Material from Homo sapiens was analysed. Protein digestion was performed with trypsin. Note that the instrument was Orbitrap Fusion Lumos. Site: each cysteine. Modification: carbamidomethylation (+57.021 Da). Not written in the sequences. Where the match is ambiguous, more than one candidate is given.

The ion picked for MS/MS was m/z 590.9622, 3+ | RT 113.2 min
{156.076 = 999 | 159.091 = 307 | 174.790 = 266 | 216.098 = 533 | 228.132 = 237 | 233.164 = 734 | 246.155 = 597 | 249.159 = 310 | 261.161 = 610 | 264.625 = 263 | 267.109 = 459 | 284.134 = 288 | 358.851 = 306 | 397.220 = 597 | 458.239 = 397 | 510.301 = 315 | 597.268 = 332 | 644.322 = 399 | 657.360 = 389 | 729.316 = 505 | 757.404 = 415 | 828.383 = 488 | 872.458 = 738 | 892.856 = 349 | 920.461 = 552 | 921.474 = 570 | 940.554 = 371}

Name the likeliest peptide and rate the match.
ASNNDLNVATNFLLQH - confident

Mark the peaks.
{"156.076": "y1", "872.458": "y7", "233.164": "internal FL-CO", "261.161": "internal FL", "397.220": "y3", "216.098": "internal TN", "729.316": "b7", "828.383": "b8", "267.109": "y2-NH3", "597.268": "b6-H2O", "510.301": "y4", "284.134": "y2", "228.132": "internal LN"}

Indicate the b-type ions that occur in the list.
b7 and b8.